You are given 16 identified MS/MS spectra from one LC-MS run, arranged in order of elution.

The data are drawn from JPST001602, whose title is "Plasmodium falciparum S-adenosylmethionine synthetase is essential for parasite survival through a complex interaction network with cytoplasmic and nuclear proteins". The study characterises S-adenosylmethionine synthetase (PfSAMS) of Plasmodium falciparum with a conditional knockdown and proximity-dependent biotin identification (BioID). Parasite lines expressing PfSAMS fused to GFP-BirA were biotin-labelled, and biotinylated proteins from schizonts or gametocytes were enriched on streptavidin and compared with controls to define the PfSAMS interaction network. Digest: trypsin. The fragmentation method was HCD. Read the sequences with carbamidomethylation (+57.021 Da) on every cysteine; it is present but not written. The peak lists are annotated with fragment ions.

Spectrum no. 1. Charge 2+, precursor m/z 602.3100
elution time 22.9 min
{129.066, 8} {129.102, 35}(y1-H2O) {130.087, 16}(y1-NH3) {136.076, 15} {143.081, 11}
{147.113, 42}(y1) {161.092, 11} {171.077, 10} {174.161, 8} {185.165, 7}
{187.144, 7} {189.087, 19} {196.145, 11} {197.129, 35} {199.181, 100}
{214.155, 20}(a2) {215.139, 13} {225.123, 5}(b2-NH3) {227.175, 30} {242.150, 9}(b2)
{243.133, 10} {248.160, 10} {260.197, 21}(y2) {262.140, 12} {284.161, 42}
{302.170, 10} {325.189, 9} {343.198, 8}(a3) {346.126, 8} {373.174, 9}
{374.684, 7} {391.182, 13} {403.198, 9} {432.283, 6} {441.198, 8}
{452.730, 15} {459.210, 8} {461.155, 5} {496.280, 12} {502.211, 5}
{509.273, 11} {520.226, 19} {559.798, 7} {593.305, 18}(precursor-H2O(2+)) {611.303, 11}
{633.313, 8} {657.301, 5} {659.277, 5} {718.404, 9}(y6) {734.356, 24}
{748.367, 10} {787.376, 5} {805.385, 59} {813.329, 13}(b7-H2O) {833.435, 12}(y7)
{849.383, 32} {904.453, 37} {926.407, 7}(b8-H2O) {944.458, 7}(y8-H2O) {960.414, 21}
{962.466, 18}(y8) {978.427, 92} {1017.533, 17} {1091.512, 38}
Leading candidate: QIEDSEEIIK [0.99]

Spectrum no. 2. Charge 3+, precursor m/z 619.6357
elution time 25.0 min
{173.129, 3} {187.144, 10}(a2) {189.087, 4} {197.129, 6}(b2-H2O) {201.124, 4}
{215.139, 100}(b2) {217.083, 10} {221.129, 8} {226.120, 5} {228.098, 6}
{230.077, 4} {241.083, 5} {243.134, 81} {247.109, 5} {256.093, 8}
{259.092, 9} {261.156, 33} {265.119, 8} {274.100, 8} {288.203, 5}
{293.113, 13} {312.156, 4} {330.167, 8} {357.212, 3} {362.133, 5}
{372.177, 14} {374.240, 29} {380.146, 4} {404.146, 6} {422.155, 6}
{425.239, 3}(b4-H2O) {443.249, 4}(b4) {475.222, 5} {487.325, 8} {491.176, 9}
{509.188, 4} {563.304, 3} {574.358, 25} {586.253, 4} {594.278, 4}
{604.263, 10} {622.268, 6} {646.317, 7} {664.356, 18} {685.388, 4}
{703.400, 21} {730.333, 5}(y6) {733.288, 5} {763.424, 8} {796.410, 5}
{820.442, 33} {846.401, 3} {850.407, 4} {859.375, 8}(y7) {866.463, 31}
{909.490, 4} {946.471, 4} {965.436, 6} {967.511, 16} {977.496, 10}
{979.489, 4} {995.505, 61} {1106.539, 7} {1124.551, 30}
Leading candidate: ITLDNVDNIEAQSCHK [0.90]
Apparently also in the isolation window: IEEYESIINK [z=2] - 243.134 is b2, 261.156 is y2, 372.177 is b3, 374.240 is y3, 487.325 is y4, 574.358 is y5, 703.400 is y6, 866.463 is y7, 995.505 is y8, 1124.551 is y9

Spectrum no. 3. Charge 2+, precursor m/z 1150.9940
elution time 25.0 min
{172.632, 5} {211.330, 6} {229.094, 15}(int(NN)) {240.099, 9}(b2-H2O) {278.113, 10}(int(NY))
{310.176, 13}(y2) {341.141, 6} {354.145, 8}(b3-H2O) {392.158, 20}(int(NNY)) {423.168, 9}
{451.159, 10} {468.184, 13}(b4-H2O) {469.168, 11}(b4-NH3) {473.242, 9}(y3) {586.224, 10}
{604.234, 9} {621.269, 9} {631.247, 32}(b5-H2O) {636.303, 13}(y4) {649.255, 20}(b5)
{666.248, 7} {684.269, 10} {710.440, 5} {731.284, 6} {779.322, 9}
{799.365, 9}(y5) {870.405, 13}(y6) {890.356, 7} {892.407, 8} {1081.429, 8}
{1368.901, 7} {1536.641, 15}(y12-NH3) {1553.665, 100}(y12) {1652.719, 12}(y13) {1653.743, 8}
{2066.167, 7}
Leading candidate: EQNNYVPNENNDAYYYYK [0.90]

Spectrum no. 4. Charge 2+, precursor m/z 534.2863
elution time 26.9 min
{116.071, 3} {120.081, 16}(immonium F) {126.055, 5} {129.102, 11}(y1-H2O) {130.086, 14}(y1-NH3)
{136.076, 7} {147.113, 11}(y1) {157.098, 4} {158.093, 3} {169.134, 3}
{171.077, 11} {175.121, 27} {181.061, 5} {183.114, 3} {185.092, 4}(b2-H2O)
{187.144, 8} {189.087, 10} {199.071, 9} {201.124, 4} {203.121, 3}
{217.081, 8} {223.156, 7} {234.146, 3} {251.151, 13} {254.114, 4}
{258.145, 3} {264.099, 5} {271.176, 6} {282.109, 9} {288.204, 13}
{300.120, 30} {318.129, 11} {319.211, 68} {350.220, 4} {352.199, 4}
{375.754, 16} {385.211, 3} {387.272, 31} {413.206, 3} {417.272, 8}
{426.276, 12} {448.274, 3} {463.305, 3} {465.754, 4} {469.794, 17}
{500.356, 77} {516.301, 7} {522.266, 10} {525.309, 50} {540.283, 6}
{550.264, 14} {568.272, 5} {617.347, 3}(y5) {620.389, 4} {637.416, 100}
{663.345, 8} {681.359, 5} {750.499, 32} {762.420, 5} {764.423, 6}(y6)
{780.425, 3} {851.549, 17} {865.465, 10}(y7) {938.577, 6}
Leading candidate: TTTFEEIVK [0.90]

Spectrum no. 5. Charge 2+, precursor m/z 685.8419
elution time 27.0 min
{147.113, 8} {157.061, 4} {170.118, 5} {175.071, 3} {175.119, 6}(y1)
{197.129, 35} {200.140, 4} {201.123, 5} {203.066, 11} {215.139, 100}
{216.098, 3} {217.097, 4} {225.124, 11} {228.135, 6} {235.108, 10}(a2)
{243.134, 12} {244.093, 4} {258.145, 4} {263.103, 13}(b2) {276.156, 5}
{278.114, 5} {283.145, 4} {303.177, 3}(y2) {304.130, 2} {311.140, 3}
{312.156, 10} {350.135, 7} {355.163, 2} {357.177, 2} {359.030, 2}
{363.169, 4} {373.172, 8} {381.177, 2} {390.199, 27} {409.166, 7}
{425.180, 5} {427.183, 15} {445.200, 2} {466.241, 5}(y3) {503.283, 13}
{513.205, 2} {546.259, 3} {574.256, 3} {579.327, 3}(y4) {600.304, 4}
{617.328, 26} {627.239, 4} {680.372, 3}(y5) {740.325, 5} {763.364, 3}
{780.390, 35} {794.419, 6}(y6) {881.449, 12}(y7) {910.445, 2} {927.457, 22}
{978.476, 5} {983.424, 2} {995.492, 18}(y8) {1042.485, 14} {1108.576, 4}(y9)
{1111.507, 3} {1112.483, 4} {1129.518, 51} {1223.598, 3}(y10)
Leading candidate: FDINSNTLYQR [0.99]

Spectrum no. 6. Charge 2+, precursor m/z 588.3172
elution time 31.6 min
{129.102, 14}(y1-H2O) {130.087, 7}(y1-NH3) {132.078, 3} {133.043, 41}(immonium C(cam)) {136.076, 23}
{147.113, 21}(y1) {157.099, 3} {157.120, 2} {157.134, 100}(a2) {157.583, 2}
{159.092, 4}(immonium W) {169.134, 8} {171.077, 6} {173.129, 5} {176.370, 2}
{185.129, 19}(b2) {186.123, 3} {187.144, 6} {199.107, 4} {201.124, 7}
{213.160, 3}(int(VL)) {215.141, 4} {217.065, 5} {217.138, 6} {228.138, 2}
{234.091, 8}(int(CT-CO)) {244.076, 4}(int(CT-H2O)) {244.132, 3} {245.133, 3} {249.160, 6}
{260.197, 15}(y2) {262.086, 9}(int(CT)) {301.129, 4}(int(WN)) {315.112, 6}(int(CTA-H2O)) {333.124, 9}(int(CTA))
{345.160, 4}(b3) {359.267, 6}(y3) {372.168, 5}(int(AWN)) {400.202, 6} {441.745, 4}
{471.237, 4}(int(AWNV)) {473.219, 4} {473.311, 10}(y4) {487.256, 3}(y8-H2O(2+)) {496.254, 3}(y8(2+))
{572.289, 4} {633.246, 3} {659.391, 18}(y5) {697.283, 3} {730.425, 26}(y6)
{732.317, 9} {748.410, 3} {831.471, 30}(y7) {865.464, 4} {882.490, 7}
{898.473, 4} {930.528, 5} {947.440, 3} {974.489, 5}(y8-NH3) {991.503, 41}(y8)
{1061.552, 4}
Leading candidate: AICTAWNVLK [0.99]

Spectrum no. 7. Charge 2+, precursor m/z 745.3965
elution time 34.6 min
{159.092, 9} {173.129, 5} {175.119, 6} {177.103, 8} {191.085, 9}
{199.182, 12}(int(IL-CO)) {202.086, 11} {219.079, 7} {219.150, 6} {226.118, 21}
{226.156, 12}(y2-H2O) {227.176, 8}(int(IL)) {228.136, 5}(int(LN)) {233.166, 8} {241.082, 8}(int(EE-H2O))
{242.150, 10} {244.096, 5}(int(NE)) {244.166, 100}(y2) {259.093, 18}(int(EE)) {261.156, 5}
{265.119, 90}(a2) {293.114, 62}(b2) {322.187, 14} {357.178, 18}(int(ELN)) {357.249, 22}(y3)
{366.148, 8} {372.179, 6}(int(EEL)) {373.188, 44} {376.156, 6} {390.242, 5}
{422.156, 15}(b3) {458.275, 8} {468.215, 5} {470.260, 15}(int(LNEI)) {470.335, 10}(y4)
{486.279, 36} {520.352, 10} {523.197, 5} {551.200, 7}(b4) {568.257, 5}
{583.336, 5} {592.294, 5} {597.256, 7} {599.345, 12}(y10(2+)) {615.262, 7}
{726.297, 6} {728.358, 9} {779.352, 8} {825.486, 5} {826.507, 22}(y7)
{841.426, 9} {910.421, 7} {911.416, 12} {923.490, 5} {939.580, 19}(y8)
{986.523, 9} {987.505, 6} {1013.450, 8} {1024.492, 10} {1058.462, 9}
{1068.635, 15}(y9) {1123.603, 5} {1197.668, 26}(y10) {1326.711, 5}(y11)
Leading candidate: YEEELNEILLPK [0.99]

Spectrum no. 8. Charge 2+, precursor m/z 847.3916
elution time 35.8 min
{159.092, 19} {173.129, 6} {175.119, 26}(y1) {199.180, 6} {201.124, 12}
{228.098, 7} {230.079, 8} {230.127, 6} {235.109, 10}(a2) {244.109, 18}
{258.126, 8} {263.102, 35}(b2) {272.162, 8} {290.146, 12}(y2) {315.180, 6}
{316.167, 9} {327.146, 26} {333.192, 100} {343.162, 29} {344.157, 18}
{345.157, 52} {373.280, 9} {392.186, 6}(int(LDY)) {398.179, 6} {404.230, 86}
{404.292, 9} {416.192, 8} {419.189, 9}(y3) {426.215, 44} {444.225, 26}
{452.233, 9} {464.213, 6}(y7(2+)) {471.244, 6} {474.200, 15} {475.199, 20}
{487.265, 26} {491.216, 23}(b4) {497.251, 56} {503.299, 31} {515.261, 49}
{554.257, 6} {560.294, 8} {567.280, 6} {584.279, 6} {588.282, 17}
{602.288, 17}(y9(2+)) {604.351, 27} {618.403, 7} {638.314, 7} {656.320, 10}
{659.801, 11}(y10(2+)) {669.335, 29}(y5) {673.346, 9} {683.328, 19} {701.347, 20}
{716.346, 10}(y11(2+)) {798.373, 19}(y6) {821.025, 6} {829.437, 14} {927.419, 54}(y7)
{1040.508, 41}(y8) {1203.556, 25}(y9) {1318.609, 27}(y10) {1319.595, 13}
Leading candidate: FDLDYIEEHLEDR [0.99]

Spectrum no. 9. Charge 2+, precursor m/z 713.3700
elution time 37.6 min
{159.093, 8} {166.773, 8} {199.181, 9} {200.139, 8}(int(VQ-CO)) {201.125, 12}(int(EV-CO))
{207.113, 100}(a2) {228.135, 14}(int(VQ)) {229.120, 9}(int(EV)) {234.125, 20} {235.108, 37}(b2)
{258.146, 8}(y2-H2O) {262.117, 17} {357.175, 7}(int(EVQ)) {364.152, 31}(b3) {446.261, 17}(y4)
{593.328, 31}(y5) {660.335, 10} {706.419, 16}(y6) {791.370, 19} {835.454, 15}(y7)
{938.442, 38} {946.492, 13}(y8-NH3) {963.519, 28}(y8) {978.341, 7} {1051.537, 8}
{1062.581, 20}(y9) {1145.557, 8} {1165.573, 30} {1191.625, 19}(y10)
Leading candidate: SFEVQEIFGIEK [0.99]
Apparently also in the isolation window: NFNLFMNELER [z=2] - 262.117 is b2, 660.335 is y5, 791.370 is y6, 938.442 is y7, 1165.573 is y9

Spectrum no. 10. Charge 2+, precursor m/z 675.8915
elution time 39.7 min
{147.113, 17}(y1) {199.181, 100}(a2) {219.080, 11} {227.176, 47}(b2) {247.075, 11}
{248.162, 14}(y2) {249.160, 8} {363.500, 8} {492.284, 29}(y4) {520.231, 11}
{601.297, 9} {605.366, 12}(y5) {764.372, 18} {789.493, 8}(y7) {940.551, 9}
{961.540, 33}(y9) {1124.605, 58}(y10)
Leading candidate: LLYGDALIMITK [0.99]

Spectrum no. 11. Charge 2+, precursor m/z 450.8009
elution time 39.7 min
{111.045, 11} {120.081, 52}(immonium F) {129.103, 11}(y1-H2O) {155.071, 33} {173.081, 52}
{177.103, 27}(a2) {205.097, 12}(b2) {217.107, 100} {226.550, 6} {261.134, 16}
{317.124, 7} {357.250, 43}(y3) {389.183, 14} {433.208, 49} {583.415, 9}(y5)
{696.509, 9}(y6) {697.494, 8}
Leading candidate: GFLIIPLK [0.90]

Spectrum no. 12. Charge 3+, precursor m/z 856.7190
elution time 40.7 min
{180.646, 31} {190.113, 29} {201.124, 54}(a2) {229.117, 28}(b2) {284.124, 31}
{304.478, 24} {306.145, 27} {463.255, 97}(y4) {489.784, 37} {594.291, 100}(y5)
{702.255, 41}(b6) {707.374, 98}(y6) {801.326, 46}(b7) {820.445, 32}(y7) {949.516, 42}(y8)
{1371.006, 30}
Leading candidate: DLDDENVGDVSMDDVELIMSQTK [0.90]

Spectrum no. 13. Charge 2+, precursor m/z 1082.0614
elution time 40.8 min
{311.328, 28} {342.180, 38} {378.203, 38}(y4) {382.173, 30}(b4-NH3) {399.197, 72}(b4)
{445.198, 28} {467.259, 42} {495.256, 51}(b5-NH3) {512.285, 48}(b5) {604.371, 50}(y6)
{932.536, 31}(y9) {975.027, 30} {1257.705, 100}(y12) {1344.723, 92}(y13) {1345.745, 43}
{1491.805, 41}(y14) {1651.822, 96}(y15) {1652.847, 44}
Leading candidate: GINNICFSPIDTNLLLSSGK [0.90]

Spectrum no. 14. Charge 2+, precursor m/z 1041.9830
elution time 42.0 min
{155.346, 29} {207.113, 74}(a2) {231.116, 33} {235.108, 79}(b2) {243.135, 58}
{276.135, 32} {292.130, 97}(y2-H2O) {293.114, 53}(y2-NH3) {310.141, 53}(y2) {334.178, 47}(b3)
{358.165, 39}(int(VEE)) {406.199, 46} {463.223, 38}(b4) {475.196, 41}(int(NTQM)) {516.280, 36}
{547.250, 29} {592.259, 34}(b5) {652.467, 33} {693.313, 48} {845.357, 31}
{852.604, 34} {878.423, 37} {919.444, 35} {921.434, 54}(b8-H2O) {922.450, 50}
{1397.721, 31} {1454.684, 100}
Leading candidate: SFVEEFTVVNTQMNFQY [0.90]

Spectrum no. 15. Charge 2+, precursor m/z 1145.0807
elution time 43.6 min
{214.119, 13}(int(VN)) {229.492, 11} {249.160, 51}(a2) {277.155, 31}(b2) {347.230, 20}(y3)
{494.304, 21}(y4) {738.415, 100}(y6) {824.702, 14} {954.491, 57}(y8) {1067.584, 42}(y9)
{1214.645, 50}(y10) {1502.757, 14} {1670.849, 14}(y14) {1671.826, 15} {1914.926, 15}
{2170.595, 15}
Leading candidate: YIVNENNDIFISEPFFSIK [0.90]

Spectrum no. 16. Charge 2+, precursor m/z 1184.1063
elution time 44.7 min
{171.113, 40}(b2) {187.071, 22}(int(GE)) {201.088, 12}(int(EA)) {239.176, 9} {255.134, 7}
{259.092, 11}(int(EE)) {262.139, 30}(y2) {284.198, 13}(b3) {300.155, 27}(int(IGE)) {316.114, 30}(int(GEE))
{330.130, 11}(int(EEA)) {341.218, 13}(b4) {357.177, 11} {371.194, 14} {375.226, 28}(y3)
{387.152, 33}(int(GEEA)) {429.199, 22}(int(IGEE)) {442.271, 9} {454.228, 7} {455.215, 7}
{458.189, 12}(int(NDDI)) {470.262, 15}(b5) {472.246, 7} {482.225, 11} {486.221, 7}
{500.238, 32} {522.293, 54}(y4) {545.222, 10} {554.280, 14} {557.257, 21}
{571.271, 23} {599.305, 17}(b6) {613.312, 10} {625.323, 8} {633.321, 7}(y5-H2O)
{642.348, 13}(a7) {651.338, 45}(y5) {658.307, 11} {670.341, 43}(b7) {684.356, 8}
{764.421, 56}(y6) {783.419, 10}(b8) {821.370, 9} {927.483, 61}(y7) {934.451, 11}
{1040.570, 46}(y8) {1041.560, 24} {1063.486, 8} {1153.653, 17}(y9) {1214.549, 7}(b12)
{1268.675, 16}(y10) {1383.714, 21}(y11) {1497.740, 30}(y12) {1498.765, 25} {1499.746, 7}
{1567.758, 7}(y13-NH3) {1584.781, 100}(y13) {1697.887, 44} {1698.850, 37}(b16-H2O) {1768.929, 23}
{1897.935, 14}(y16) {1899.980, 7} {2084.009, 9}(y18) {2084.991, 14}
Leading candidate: AVIGEEALSNDDILYLEFLDK [0.99]